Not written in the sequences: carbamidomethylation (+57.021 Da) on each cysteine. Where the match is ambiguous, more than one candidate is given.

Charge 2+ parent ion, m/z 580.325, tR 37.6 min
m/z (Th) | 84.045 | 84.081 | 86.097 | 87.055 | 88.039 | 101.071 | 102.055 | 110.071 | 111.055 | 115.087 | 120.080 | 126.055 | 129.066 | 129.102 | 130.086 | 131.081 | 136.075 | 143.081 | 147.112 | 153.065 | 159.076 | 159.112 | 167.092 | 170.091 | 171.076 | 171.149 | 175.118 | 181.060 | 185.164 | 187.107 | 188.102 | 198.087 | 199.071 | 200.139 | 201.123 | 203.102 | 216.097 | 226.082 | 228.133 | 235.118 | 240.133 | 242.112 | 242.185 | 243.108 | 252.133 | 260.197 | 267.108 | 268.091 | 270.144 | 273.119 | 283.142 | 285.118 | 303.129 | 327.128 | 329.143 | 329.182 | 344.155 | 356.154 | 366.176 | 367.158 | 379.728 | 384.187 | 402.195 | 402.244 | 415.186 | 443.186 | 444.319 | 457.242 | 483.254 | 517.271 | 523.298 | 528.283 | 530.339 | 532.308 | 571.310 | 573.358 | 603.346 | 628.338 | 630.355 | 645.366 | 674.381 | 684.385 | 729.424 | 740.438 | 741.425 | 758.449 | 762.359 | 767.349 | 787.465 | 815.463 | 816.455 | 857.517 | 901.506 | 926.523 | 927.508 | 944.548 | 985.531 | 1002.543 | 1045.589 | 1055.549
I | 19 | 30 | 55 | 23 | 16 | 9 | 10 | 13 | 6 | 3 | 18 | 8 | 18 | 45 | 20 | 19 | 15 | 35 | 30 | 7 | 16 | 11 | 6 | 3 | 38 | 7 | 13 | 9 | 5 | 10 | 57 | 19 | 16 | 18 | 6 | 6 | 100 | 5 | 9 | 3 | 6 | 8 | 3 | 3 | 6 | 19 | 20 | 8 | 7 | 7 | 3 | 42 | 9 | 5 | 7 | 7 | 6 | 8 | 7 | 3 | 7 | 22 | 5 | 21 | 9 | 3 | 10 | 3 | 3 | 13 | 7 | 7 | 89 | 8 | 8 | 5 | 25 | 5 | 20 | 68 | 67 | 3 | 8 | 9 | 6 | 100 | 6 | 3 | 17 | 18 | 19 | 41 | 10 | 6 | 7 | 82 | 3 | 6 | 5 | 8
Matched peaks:
mz,ion
147.11,y1 +K
530.34,y5
645.37,y6 +D
758.45,y7 +L
379.73,y7^2
857.52,y8 +V
944.55,y9 +S
1045.59,y10 +T
523.30,y10^2
216.10,b2 +NT
303.13,b3 +S
402.20,b4 +V
129.10,y1-18
130.09,y1-17
628.34,y6-17
740.44,y7-18
741.43,y7-17
198.09,b2-18
199.07,b2-17
285.12,b3-18
384.19,b4-18
87.06,a1
188.10,a2
159.11,int. SV-28
187.11,int. SV
228.13,int. GGL
84.08,imm. K-17
86.10,imm. L/I
88.04,imm. D
Likeliest peptide: NTSVLDGGLRK (98%)
Modifications: none
Theoretical neutral mass: 1158.6357 Da
Bonds covered: 7 of 10
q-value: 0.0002
Species: Mytilus edulis
Neutral mass: 1158.635 Da

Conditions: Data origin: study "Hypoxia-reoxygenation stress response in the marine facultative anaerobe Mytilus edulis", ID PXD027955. Derived from Mytilus edulis. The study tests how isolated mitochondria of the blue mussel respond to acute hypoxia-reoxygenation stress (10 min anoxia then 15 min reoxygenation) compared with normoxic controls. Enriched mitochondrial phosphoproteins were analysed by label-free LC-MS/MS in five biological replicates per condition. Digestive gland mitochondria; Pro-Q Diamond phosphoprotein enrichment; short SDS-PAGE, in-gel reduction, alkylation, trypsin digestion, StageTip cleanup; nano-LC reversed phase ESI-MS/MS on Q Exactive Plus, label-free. Sample conditions: material: digestive gland mitochondria; extract: phosphoprotein enrichment; treatment: normoxic control. The digestion used trypsin.